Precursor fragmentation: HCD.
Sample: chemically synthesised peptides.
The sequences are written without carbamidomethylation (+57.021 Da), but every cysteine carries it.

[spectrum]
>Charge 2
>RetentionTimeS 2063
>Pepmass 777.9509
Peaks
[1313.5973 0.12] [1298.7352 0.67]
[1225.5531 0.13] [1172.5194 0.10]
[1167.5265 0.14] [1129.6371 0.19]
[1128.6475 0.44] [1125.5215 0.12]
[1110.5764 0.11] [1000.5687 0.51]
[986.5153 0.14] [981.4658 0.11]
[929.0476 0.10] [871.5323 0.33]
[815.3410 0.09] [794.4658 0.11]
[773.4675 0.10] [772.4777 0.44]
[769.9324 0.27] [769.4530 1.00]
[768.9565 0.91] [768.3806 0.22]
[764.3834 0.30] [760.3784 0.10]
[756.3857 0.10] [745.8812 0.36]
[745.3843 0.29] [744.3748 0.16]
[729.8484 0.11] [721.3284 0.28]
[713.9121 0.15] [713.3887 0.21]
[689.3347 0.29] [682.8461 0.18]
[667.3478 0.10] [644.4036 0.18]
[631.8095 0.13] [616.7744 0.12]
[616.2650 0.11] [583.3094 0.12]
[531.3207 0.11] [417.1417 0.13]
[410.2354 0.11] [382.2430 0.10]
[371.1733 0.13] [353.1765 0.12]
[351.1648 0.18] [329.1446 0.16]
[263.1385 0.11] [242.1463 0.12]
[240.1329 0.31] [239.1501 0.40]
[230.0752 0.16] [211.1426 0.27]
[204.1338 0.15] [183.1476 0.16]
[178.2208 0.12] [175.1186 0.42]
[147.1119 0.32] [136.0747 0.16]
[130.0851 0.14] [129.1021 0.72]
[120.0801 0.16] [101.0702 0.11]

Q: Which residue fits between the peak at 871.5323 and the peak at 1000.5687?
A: A residue mass of 129.0426, that of glutamate (E), matches the observed gap of 129.0364.

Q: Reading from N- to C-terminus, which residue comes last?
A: R, arginine.

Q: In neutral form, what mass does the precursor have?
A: Using (m/z − 1.00728) × 2, the mass is 1553.887 Da.

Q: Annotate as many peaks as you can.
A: y(1) +R = 175.1186 | y(5) = 531.3207 | y(6) +I = 644.4036 | y(7) +Q = 772.4777 | y(8) +V = 871.5323 | y(9) +E = 1000.5687 | y(10) +Q = 1128.6475 | y(12) +GL = 1298.7352 | y(13)^2 +K = 713.9121 | b(2)-H2O = 239.1501 | b(2)-NH3 = 240.1329 | b(4)-NH3 = 410.2354 | b(6)-NH3 = 667.3478 | a(1) = 101.0702 | precursor-H2O^2 = 768.9565 | LQ internal = 242.1463 | precursor-H2O^2 13C = 769.4530

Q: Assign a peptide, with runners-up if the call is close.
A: QKGLQEVQITLAAR
Conf.: confident

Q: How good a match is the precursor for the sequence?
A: A theoretical m/z of 777.9517 puts the error at -1.1 ppm.

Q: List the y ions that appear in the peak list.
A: y1, y5, y6, y7, y8, y9, y10, y12 and y13.

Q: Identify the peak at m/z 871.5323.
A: The ion observed at m/z 871.5323 is y(8). It represents the last 8 residues (VQITLAAR), charge 1+.